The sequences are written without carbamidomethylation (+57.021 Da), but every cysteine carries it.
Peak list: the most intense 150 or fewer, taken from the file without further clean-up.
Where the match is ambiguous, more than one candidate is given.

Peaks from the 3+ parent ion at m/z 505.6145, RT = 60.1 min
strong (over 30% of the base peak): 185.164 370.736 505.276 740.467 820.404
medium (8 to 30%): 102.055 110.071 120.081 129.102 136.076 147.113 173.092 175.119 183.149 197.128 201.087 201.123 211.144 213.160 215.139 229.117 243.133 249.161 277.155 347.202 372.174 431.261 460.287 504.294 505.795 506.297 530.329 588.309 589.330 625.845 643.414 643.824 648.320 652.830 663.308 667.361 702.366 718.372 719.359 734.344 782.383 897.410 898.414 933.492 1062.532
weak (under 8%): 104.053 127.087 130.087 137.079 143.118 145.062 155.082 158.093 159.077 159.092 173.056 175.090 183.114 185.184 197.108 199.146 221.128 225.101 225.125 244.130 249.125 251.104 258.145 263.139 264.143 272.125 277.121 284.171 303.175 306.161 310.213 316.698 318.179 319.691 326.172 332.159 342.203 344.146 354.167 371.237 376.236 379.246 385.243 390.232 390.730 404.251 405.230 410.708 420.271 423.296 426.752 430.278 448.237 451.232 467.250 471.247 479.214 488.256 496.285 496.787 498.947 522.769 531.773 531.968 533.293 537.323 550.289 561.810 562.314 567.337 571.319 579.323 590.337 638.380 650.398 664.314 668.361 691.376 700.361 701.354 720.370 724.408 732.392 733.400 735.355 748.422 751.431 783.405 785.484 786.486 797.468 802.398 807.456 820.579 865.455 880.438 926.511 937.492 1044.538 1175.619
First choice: HKIIGTFEEITAR
Assignment confidence: fairly confident
Mods: none
Matched intensity: 13%
Cleavages seen: 7 of 12
Source protein: Large ribosomal subunit protein uL2 (rplB, A0A139L2U1)
Measured neutral mass: 1513.822 Da
Fragment annotation: imm E 102.055, imm H 110.071, imm F 120.081, y1-17 158.093, y1 175.119, b6-18^2 316.698, y3 347.202, b3 379.246, b7-18^2 390.232, b7-18^2 isotope 390.730, y4 460.287, y5-18 571.319, y5 589.330, y5 isotope 590.337, b6 650.398, y6-18 700.361, y6 718.372, b7 797.468, b8 926.511
Likely co-fragmented peptide: LDDYVVMR [z=2] - b2 229.117, y2 306.161, b3 344.146, y3 405.230, y4 504.294, y5 667.361, y6 782.383, y7 897.410

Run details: The digestion used trypsin. Recorded with HCD fragmentation (instrument: Orbitrap Exploris 480).